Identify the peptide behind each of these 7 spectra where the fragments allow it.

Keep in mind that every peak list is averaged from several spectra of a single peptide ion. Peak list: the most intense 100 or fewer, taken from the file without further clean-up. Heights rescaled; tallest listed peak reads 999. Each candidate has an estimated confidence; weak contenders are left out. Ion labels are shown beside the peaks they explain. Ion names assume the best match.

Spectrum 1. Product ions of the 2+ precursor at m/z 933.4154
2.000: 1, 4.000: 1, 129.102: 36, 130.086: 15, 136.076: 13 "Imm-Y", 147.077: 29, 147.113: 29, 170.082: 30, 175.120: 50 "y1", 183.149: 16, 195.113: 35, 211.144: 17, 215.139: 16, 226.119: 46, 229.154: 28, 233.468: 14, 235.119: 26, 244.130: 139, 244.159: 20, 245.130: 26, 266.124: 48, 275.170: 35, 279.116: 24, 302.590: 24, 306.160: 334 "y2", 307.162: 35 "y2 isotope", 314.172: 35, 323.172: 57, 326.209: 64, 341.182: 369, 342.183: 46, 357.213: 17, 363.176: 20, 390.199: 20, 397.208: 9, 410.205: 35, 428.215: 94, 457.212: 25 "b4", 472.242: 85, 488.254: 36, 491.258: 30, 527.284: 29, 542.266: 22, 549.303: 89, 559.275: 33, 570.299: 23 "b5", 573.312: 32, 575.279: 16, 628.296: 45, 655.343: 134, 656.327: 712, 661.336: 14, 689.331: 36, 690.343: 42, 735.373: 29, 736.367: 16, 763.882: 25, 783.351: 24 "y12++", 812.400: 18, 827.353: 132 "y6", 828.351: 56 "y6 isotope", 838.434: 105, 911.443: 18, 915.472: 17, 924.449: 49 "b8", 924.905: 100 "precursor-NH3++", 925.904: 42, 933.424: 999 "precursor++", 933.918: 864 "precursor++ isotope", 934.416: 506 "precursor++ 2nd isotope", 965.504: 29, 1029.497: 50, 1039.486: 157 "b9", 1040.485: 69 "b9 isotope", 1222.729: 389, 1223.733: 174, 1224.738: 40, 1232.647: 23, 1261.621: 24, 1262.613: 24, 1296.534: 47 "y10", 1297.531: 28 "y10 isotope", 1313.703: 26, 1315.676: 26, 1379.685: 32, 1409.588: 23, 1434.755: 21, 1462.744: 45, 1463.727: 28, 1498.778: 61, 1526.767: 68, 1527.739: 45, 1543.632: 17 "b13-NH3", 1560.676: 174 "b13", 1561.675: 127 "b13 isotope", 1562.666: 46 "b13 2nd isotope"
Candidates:
1. NGERLPQEDWGYDMR	99%
Elemental formula: C79H116N24O27S | Matched intensity: 48%

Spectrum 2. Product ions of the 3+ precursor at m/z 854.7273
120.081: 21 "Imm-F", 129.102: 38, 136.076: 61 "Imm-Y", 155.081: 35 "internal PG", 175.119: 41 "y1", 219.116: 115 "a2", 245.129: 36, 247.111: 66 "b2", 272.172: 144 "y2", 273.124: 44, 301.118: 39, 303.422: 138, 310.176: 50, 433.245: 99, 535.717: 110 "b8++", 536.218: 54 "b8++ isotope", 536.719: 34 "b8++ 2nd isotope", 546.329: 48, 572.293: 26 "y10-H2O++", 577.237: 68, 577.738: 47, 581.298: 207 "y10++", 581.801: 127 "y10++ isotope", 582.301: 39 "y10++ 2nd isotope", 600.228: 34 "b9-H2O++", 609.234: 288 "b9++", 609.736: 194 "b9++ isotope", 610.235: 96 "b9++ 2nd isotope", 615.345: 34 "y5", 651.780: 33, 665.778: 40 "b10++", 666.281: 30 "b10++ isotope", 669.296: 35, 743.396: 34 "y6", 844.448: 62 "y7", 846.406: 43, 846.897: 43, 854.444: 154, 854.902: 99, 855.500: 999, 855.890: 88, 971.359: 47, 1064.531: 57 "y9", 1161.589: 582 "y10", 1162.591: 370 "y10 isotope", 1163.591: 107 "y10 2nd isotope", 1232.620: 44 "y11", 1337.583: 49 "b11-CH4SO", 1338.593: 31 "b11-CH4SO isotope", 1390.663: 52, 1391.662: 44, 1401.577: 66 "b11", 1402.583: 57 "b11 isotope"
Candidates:
1. M[+15.9949]VFERDM[+15.9949]EM[+15.9949]LAPGYTQTLEPR	99%
Elemental formula: C109H172N28O37S3 | Matched intensity: 59%

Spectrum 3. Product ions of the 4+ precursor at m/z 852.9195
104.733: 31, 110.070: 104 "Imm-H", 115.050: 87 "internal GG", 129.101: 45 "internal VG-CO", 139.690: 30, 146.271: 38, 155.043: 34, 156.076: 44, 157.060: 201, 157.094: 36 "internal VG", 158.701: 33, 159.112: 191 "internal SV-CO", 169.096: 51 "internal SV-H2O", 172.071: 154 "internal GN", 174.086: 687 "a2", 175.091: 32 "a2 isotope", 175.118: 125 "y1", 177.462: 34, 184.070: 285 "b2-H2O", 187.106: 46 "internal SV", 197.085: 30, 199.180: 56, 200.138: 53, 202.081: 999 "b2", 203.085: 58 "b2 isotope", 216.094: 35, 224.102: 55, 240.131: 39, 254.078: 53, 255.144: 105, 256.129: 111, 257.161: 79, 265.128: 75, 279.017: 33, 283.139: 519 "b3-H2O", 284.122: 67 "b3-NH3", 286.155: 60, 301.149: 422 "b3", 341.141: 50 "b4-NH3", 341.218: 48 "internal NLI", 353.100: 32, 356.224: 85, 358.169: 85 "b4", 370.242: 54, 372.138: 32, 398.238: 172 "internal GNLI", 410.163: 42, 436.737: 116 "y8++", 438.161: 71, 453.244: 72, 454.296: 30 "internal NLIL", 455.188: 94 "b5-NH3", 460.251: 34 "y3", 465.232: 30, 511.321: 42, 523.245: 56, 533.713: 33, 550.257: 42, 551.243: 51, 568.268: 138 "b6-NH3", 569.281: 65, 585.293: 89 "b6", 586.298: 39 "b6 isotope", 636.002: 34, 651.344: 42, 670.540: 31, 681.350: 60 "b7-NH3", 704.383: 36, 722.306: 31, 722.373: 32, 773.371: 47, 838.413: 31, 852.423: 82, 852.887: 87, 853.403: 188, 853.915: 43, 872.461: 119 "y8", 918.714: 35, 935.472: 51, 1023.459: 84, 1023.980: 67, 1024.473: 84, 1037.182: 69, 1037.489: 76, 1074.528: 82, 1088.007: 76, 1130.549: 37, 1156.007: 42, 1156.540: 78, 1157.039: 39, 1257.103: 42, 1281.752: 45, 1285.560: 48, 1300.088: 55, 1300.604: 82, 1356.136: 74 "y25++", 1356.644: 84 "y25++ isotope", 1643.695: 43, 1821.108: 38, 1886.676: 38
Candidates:
1. NSVGNLILSAEHQGGNIC[+57.0215]IEVTDDGAGLNRER	90%
Elemental formula: C139H230N46O52S | Matched intensity: 57%

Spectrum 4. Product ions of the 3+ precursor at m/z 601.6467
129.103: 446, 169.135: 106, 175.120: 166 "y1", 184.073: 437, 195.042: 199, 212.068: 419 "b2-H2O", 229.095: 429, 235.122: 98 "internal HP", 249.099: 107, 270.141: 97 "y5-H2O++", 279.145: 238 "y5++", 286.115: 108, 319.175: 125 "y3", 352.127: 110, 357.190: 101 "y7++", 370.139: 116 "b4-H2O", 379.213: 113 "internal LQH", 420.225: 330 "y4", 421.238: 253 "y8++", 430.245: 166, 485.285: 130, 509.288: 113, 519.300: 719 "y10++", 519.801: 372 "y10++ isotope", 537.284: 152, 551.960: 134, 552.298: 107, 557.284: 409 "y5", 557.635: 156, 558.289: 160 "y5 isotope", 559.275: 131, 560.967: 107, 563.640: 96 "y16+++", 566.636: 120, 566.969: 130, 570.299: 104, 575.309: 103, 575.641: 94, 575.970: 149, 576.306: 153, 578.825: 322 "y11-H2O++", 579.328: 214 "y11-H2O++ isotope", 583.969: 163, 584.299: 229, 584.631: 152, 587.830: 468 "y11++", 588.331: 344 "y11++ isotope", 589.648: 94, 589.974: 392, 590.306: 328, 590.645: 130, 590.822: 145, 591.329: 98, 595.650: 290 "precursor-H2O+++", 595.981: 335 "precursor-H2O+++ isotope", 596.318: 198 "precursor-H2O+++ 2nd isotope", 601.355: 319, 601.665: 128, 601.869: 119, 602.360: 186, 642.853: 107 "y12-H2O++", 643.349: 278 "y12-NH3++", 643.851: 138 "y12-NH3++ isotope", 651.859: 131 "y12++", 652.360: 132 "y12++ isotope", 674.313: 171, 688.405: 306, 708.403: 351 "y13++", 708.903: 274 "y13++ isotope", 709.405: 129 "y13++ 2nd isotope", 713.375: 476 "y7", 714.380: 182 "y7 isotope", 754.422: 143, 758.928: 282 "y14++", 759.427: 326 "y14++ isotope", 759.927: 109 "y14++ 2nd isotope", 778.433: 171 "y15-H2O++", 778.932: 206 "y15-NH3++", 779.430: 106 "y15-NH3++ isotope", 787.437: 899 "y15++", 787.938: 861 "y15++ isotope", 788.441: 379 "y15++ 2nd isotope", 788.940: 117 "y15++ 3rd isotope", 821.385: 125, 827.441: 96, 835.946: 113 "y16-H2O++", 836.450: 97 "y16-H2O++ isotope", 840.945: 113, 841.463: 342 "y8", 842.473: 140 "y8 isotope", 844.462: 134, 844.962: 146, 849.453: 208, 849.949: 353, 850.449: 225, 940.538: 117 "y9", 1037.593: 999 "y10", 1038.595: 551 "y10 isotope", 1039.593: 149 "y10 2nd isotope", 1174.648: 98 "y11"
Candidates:
1. NN[+0.9840]GTLQHPVKGVHTGSR	60%
2. N[+0.9840]NGTLQHPVKGVHTGSR	40%

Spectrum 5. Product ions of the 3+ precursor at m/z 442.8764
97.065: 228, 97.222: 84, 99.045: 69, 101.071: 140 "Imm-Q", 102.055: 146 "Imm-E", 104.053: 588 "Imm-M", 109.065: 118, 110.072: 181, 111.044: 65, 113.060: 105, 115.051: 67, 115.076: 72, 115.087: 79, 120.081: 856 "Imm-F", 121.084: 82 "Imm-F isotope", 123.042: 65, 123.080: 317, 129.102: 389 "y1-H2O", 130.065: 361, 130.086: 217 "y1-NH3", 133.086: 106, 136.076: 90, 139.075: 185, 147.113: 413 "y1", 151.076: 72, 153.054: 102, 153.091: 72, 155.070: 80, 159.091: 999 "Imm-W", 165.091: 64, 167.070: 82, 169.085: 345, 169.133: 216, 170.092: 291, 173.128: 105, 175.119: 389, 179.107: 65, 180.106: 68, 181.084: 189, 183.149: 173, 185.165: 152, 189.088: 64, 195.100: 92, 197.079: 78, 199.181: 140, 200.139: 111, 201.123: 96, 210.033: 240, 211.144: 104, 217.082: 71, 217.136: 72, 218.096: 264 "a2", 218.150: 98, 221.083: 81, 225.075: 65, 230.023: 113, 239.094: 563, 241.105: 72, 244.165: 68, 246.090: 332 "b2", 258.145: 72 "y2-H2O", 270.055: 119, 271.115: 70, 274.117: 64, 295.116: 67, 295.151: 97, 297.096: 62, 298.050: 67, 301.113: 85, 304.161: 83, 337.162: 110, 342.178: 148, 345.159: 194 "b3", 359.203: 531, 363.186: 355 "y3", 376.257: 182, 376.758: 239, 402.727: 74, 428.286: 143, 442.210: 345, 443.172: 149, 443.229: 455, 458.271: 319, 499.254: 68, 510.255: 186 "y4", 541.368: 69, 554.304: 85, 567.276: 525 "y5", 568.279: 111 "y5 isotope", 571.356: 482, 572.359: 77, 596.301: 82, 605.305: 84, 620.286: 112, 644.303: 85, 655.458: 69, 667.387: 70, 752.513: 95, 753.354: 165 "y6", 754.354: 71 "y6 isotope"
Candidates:
1. NMVTQWGFSEK	99%
Elemental formula: C59H87N15O18S | Matched intensity: 35%

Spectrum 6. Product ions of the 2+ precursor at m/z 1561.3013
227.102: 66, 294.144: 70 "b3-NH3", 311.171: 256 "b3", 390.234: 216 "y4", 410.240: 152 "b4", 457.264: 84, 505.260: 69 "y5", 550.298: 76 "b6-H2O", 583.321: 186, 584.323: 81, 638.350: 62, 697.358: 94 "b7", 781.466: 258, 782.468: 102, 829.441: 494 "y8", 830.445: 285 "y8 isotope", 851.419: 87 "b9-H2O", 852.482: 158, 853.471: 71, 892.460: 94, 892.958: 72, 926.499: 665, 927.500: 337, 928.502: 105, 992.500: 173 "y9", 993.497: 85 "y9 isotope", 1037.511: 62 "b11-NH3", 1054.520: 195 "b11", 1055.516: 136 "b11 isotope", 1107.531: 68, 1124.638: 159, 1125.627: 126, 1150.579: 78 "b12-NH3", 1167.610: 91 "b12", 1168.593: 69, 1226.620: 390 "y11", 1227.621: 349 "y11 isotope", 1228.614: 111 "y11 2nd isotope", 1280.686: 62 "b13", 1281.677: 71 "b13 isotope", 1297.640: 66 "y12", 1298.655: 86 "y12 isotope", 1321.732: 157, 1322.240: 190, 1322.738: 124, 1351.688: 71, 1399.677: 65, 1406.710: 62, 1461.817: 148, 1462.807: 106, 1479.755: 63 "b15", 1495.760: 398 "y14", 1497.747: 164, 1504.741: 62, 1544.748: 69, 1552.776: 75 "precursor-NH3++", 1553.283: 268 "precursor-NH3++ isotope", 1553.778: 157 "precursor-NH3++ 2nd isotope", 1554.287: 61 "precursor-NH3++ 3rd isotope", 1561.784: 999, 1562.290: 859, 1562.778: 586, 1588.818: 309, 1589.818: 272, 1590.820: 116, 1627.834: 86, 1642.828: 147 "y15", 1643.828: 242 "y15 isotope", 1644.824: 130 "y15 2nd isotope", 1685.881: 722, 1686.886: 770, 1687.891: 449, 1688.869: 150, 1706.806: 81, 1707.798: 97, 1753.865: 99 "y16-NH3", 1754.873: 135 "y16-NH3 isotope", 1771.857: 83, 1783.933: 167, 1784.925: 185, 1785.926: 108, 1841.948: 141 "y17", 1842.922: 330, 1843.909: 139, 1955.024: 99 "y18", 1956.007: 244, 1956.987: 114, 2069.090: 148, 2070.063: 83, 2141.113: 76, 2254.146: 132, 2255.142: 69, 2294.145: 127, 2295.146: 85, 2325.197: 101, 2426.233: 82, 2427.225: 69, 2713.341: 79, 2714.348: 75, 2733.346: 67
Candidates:
1. NPVVSAETANALLAQFPTAPHYPQVDGSVK	99%
Elemental formula: C140H217N37O44 | Matched intensity: 32%

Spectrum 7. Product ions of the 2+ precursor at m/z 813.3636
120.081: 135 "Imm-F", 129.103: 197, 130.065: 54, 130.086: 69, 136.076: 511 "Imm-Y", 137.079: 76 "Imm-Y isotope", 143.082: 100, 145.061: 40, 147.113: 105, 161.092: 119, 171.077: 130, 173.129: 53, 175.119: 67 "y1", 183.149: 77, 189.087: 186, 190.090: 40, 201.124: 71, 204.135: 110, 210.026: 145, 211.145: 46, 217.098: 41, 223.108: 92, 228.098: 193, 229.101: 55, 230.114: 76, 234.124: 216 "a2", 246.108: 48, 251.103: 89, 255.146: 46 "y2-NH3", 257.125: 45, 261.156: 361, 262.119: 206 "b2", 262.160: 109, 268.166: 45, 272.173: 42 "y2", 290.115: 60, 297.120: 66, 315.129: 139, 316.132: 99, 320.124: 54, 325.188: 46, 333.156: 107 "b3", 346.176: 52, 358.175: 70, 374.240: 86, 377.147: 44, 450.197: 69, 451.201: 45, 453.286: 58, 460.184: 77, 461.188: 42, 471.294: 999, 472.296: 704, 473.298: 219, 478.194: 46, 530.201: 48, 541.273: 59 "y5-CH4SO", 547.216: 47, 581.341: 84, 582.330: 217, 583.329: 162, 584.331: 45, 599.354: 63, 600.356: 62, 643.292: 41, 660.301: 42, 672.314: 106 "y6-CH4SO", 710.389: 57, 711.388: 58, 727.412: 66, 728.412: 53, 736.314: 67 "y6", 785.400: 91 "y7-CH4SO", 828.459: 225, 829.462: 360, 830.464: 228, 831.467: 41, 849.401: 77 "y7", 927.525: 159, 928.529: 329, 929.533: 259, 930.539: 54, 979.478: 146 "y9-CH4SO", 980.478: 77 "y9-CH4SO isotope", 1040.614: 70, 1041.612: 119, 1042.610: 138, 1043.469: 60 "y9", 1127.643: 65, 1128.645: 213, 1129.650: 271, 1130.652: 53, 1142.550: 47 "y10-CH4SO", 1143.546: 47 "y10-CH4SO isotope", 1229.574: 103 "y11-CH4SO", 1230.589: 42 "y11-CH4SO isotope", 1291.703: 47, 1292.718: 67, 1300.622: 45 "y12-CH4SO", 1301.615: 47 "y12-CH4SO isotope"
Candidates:
1. NFASYGHLMGEM[+15.9949]PR	80%
2. NFASYGHLM[+15.9949]GEMPR	20%

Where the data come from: Source species: Escherichia coli. Ions fragmented via HCD.